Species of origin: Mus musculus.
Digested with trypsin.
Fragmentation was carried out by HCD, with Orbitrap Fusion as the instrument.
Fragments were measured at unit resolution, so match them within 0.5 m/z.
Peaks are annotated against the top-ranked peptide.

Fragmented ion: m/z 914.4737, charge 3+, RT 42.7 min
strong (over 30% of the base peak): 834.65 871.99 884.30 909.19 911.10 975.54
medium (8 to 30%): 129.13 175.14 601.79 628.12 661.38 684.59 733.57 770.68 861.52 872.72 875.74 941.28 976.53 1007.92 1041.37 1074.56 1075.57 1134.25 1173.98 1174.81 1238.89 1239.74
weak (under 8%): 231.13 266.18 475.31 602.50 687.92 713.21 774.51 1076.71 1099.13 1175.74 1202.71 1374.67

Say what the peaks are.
{"175.14": "y1", "266.18": "b2", "475.31": "y4", "601.79": "y11^2", "628.12": "b11^2 or b17^3", "661.38": "y6", "684.59": "b12^2", "687.92": "y13^2", "713.21": "b13^2", "770.68": "b14^2", "774.51": "y7", "834.65": "b15^2", "861.52": "y8", "871.99": "y17^2", "884.30": "b16^2", "941.28": "b17^2", "975.54": "y9", "976.53": "y9 isotope", "1007.92": "y19^2", "1041.37": "b19^2", "1074.56": "y10", "1075.57": "y10 isotope", "1134.25": "b21^2", "1173.98": "y22^2", "1202.71": "y11", "1238.89": "y23^2", "1374.67": "y13"}

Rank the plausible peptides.
KHEGFERDLAALGDKVNSLGETAQR
Match probability: 99%

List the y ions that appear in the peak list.
y1, y4, y6, y7, y8, y9, y10, y11, y13, y17, y19, y22 and y23.

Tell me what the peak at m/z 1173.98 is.
The ion y22^2 accounts for m/z 1173.98: the last 22 residues (GFERDLAALGDKVNSLGETAQR), charge 2+.

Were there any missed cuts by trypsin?
missed=3; after K1, R7 and K15.

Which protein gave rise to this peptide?
Spectrin alpha chain, non-erythrocytic 1 (Sptan1, P16546), residues 1274 to 1298.